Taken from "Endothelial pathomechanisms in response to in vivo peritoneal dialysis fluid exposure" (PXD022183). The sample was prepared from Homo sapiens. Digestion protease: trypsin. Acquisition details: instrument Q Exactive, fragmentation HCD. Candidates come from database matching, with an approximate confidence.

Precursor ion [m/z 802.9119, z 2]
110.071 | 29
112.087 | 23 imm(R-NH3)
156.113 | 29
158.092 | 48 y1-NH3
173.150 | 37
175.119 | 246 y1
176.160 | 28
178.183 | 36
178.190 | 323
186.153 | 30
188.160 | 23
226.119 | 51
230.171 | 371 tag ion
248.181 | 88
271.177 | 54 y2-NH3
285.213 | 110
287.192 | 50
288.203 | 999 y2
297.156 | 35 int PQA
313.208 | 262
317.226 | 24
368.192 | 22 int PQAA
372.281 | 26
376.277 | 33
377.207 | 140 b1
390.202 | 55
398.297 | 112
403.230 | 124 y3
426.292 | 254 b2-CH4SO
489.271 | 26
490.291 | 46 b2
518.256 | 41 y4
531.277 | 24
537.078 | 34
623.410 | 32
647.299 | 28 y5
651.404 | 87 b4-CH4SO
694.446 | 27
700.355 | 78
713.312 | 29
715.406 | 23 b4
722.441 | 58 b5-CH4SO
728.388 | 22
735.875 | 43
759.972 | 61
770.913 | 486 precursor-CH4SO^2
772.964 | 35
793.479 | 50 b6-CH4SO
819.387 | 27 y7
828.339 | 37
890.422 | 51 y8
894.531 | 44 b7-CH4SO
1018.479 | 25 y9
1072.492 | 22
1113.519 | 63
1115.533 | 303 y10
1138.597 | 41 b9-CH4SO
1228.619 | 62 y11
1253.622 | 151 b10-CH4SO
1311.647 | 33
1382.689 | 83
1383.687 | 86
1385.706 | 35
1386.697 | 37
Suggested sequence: [+229.1629]-M[+15.9949]LPQAATEDDIR (0.99)
Modifications: a TMT 6/10/11-plex tag on the N-terminus and oxidation on M1; Error: +0.9 ppm; Bond coverage: 10 of 11; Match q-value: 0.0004; Source protein: RNA-binding protein 10 (RBM10, P98175); Protein positions: 135-146; Species: Homo sapiens; Measured neutral mass: 1603.809 Da